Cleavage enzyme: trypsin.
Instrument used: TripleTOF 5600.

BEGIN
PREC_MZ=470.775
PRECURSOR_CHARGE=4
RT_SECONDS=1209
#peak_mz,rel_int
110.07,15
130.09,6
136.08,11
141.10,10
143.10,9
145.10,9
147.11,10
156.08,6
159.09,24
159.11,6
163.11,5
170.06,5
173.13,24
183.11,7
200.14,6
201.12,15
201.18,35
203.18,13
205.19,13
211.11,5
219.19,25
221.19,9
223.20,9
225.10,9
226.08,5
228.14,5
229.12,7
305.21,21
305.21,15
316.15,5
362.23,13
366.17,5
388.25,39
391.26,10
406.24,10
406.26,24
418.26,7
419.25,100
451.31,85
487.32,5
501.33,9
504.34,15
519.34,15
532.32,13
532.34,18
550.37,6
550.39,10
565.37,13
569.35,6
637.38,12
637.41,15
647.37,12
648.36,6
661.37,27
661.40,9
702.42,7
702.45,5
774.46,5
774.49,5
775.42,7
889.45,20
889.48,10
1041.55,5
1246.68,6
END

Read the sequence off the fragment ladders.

Given a precursor m/z of 470.775 and a charge of 4+, the neutral mass equals 1879.071 Da.

Reading from the C-terminal end, the y series starts at water plus a proton (19.018):
y1 451.31: +432.29 = K(+304.21)
y2 550.39: +99.08 = V
y3 637.41: +87.02 = S
Final y -> MH+: 1242.67 = an unassigned stretch

The b series is read from the N-terminus and starts from a proton (1.007):
b1 419.25: +418.24 = N with the terminal +304.21
b2 532.34: +113.09 = L/I
b3 647.37: +115.03 = D
b4 775.42: +128.05 = Q
b5 889.48: +114.06 = N

b 889.48 plus y 637.41 differs from the neutral mass plus two protons by 354.20 = an unassigned stretch

Result: [+304.2054]-NLDQN<gap 354.20>SVK[+304.2054], incomplete where a mass is shown. Leu and Ile weigh the same, so both are written L.

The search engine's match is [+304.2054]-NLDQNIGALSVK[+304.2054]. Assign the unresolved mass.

354.20: IGAL, 354.227 by calculation
Peptide mass: 1879.099 Da (calculated).

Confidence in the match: 99%
Annotation: [(451.31, "y1"), (550.39, "y2"), (637.41, "y3"), (419.25, "b1"), (532.34, "b2"), (647.37, "b3"), (775.42, "b4"), (889.48, "b5"), (487.32, "y7-H2O++"), (1041.55, "b7-H2O"), (391.26, "a1"), (504.34, "a2"), (305.21, "cleaved tag")]